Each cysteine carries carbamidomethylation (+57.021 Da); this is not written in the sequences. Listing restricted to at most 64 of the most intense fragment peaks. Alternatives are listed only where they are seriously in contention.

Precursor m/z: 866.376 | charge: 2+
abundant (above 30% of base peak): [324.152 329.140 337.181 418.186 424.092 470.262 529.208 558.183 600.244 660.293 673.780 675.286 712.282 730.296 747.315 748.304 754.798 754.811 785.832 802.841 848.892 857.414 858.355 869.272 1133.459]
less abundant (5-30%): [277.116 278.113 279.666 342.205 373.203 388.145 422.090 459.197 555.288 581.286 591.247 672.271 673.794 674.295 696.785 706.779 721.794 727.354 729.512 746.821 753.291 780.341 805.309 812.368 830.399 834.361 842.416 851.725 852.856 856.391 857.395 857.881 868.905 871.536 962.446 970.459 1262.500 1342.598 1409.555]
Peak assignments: 278.113 = b2; 324.152 = internal EPP; 373.203 = y3; 470.262 = y4; 529.208 = b4; 581.286 = y5-H2O; 600.244 = b5; 727.354 = y6; 730.296 = b6-NH3; 747.315 = b6; 856.391 = y7; 857.395 = prec-H2O²⁺; 857.881 = prec-NH3²⁺; 858.355 = b7-H2O; 1133.459 = b9; 1262.500 = b10
Rank 1: YNNHAFEEQEPPEK, 99%
Modified residues: none
Elemental formula: C76H106N20O27
Intensity explained: 30%
Precursor neutral mass: 1730.737 Da
Stretches of unproven order: Y1-N2, N3-H4, P12-K14

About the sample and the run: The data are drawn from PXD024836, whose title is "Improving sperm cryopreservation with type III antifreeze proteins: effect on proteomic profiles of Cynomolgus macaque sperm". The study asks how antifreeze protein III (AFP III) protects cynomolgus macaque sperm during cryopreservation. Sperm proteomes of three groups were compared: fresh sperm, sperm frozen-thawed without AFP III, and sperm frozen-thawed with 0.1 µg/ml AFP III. Sample conditions: organism: Macaca fascicularis; material: sperm. The protease here was trypsin. The experiment used timsTOF Pro as its mass spectrometer.